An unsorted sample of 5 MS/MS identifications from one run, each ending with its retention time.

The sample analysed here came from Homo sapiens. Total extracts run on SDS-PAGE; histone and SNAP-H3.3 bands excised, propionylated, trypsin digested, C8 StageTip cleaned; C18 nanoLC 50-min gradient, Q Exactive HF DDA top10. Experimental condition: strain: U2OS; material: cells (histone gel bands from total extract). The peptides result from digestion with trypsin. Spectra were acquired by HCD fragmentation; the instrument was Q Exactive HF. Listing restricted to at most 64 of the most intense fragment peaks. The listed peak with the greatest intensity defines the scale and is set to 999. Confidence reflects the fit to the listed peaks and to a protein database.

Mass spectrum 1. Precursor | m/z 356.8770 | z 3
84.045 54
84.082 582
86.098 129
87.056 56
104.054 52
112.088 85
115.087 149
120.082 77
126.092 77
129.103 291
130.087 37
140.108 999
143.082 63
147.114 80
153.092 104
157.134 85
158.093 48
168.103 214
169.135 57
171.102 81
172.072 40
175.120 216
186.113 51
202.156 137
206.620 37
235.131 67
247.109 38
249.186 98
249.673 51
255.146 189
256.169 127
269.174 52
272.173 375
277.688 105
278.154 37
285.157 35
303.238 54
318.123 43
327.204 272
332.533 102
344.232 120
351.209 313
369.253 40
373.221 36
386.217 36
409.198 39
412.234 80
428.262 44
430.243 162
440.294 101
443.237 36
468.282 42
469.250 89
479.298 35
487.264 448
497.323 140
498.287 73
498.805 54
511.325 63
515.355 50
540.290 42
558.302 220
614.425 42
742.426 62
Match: AAK(prop)K(prop)AGGTPR
Probability correct: 0.90
Peak annotations:
84.045 54 none
84.082 582 none
86.098 129 none
87.056 56 none
104.054 52 none
112.088 85 immonium R-NH3
115.087 149 a2+
120.082 77 none
126.092 77 none
129.103 291 none
130.087 37 none
140.108 999 none
143.082 63 b2+
147.114 80 none
153.092 104 none
157.134 85 none
158.093 48 y1-NH3+
168.103 214 none
169.135 57 none
171.102 81 none
172.072 40 none
175.120 216 y1+
186.113 51 none
202.156 137 none
206.620 37 y4-H2O++
235.131 67 y5-H2O++
247.109 38 none
249.186 98 none
249.673 51 none
255.146 189 y2-NH3+
256.169 127 b4++
269.174 52 none
272.173 375 y2+
277.688 105 none
278.154 37 none
285.157 35 none
303.238 54 none
318.123 43 none
327.204 272 b3+
332.533 102 none
344.232 120 none
351.209 313 none
369.253 40 none
373.221 36 y3+
386.217 36 none
409.198 39 none
412.234 80 y4-H2O+
428.262 44 none
430.243 162 y4+
440.294 101 none
443.237 36 none
468.282 42 none
469.250 89 y5-H2O+
479.298 35 none
487.264 448 y5+
497.323 140 none
498.287 73 none
498.805 54 none
511.325 63 b4+
515.355 50 none
540.290 42 y6-H2O+
558.302 220 y6+
614.425 42 none
742.426 62 y7+
Retention time: 31.8 min

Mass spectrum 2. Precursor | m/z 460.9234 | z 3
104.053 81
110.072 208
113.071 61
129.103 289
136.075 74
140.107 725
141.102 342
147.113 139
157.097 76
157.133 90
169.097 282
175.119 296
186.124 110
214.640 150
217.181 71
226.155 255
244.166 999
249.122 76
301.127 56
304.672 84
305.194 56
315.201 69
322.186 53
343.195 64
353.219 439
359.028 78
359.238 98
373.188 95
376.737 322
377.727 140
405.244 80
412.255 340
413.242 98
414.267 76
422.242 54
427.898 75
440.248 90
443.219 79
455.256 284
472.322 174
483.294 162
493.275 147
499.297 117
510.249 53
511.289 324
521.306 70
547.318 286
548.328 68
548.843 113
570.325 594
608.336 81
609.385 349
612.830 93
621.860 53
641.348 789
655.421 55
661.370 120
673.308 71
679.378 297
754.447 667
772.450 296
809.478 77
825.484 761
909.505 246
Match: VGMK(prop)HYHLK(prop)R
Probability correct: 0.90
Peak annotations:
104.053 81 immonium M
110.072 208 immonium H
113.071 61 none
129.103 289 a2+
136.075 74 immonium Y
140.107 725 none
141.102 342 none
147.113 139 none
157.097 76 b2+
157.133 90 none
169.097 282 none
175.119 296 y1+
186.124 110 none
214.640 150 none
217.181 71 none
226.155 255 none
244.166 999 none
249.122 76 none
301.127 56 none
304.672 84 none
305.194 56 y4++
315.201 69 none
322.186 53 none
343.195 64 none
353.219 439 none
359.028 78 none
359.238 98 y2+
373.188 95 GMK(prop) internal
376.737 322 none
377.727 140 none
405.244 80 none
412.255 340 none
413.242 98 none
414.267 76 none
422.242 54 none
427.898 75 y9+++
440.248 90 none
443.219 79 none
455.256 284 y6++
472.322 174 y3+
483.294 162 none
493.275 147 none
499.297 117 none
510.249 53 GMK(prop)H internal
511.289 324 none
521.306 70 none
547.318 286 y7++
548.328 68 none
548.843 113 none
570.325 594 none
608.336 81 none
609.385 349 y4+
612.830 93 y8++
621.860 53 none
641.348 789 y9++
655.421 55 none
661.370 120 none
673.308 71 none
679.378 297 none
754.447 667 none
772.450 296 y5+
809.478 77 none
825.484 761 none
909.505 246 y6+
Retention time: 43.3 min

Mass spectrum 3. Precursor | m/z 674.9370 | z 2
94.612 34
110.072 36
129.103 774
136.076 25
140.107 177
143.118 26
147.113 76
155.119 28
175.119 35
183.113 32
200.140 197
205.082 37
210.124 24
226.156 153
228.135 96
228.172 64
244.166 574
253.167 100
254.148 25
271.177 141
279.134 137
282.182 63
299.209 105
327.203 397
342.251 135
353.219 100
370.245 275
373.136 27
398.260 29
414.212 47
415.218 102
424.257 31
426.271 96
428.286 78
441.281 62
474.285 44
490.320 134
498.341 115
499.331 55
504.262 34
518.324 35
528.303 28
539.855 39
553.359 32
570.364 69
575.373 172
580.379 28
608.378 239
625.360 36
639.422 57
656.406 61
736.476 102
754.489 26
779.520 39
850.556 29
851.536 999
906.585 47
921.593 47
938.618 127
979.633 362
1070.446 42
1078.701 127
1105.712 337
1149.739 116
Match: AKAVKPK(prop)AAK(prop)PK
Probability correct: 0.90
Peak annotations:
94.612 34 none
110.072 36 none
129.103 774 y1-H2O+
136.076 25 none
140.107 177 none
143.118 26 none
147.113 76 y1+
155.119 28 none
175.119 35 none
183.113 32 b2-NH3+
200.140 197 b2+
205.082 37 none
210.124 24 none
226.156 153 y2-H2O+
228.135 96 none
228.172 64 VK internal
244.166 574 y2+
253.167 100 b3-H2O+
254.148 25 b3-NH3+
271.177 141 b3+
279.134 137 none
282.182 63 PK(prop) internal
299.209 105 KAV internal
327.203 397 K(prop)AA internal
342.251 135 a4+
353.219 100 b4-NH3+
370.245 275 b4+
373.136 27 none
398.260 29 none
414.212 47 none
415.218 102 none
424.257 31 PK(prop)AA internal
426.271 96 y7++
428.286 78 y3+
441.281 62 none
474.285 44 none
490.320 134 y8++
498.341 115 b5+
499.331 55 y4+
504.262 34 none
518.324 35 none
528.303 28 none
539.855 39 y9++
553.359 32 b10++
570.364 69 y5+
575.373 172 y10++
580.379 28 none
608.378 239 PK(prop)AAK(prop) internal
625.360 36 none
639.422 57 y11++
656.406 61 none
736.476 102 none
754.489 26 y6+
779.520 39 b7+
850.556 29 b8+
851.536 999 y7+
906.585 47 none
921.593 47 b9+
938.618 127 none
979.633 362 y8+
1070.446 42 none
1078.701 127 y9+
1105.712 337 b10+
1149.739 116 y10+
Retention time: 33.1 min

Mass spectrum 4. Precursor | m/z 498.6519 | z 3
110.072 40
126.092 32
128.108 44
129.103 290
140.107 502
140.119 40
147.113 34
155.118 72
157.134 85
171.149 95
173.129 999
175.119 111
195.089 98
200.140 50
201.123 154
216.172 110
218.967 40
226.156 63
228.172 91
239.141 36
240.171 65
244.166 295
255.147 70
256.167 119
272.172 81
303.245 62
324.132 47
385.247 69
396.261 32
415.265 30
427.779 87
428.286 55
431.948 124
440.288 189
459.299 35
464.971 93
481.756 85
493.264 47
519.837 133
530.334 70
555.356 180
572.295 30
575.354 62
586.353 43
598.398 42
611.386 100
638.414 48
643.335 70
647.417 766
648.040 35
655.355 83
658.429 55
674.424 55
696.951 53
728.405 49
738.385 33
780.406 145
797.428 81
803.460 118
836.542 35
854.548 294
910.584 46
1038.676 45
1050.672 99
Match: TVK(prop)AK(prop)PVKASKPK
Probability correct: 0.90
Peak annotations:
110.072 40 none
126.092 32 none
128.108 44 none
129.103 290 y1-H2O+
140.107 502 none
140.119 40 none
147.113 34 y1+
155.118 72 none
157.134 85 none
171.149 95 none
173.129 999 a2+
175.119 111 none
195.089 98 none
200.140 50 KA internal
201.123 154 b2+
216.172 110 none
218.967 40 none
226.156 63 y2-H2O+
228.172 91 VK internal
239.141 36 none
240.171 65 none
244.166 295 y2+
255.147 70 none
256.167 119 K(prop)A internal
272.172 81 none
303.245 62 none
324.132 47 none
385.247 69 b3+
396.261 32 PVKA internal
415.265 30 KASK internal
427.779 87 y8++
428.286 55 none
431.948 124 y11+++
440.288 189 K(prop)AK(prop) internal
459.299 35 y4+
464.971 93 y12+++
481.756 85 none
493.264 47 none
519.837 133 y9++
530.334 70 y5+
555.356 180 y10++
572.295 30 none
575.354 62 none
586.353 43 none
598.398 42 none
611.386 100 PVKASK internal
638.414 48 y11-H2O++
643.335 70 none
647.417 766 y11++
648.040 35 none
655.355 83 none
658.429 55 y6+
674.424 55 b12++
696.951 53 y12++
728.405 49 none
738.385 33 none
780.406 145 none
797.428 81 none
803.460 118 none
836.542 35 y8-H2O+
854.548 294 y8+
910.584 46 none
1038.676 45 y9+
1050.672 99 none
Retention time: 34.8 min

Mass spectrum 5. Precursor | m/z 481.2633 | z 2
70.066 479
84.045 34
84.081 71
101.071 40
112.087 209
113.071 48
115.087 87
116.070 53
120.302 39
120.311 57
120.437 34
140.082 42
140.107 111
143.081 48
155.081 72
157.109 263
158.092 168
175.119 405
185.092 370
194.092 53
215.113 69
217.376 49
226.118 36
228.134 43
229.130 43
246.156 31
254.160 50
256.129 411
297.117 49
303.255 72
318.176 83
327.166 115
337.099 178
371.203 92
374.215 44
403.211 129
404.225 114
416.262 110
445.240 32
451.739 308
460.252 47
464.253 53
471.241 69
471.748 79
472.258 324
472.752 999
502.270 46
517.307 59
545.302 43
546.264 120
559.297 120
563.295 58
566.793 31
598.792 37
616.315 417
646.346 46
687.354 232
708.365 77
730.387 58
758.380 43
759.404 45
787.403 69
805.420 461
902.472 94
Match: RPYEK(prop)GR
Probability correct: 0.90
Peak annotations:
70.066 479 immonium P
84.045 34 immonium E-H2O
84.081 71 none
101.071 40 none
112.087 209 immonium R-NH3
113.071 48 none
115.087 87 none
116.070 53 none
120.302 39 none
120.311 57 none
120.437 34 none
140.082 42 none
140.107 111 none
143.081 48 none
155.081 72 none
157.109 263 y1-H2O+
158.092 168 y1-NH3+
175.119 405 y1+
185.092 370 none
194.092 53 none
215.113 69 y2-NH3+
217.376 49 none
226.118 36 none
228.134 43 none
229.130 43 none
246.156 31 none
254.160 50 b2+
256.129 411 none
297.117 49 none
303.255 72 none
318.176 83 none
327.166 115 none
337.099 178 none
371.203 92 none
374.215 44 none
403.211 129 y6++
404.225 114 none
416.262 110 y3+
445.240 32 none
451.739 308 none
460.252 47 none
464.253 53 none
471.241 69 none
471.748 79 none
472.258 324 p-H2O++
472.752 999 p-NH3++
502.270 46 none
517.307 59 none
545.302 43 y4+
546.264 120 b4+
559.297 120 none
563.295 58 none
566.793 31 none
598.792 37 none
616.315 417 none
646.346 46 none
687.354 232 none
708.365 77 y5+
730.387 58 b5+
758.380 43 none
759.404 45 none
787.403 69 b6+
805.420 461 y6+
902.472 94 none
Retention time: 28.5 min